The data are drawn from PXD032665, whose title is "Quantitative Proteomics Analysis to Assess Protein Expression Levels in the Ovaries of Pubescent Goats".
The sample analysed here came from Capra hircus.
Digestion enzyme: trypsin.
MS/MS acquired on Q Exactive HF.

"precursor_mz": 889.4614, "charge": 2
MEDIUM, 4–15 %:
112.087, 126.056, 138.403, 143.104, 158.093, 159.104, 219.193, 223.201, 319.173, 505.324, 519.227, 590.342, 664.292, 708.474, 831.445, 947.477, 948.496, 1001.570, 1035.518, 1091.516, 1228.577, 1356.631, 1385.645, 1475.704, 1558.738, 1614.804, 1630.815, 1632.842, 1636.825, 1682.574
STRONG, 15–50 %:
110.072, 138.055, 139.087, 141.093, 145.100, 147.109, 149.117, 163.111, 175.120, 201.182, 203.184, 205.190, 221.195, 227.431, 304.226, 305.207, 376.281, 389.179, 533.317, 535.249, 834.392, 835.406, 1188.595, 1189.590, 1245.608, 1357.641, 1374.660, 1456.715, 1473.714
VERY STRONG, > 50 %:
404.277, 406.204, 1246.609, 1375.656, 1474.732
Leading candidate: [+304.2054]-VEGPGSLGLEESGSR [very high, 99%]
Mods: an iTRAQ 8-plex tag on the N-terminus
Formula: C67[13C]7H124N21[15N]O28
Mass error: -4.4 ppm
Precursor neutral mass: 1776.908 Da
Stretches of unproven order: G5-S6, G13-S14
Peak assignments: 112.09 (Imm-R-NH3); 158.09 (y1-NH3+); 175.12 (y1+); 319.17 (y3+); 376.28 (a1+); 389.18 (y4-NH3+); 404.28 (b1+); 406.20 (y4+); 505.32 (a2+); 533.32 (b2+); 535.25 (y5+); 590.34 (b3+); 664.29 (y6+); 831.45 (b6+); 834.39 (y8+); 947.48 (y9+); 1001.57 (b8+); 1091.52 (y11+); 1188.60 (y12+); 1228.58 (y13-NH3+); 1245.61 (y13+); 1356.63 (y14-H2O+); 1357.64 (y14-NH3+); 1374.66 (y14+)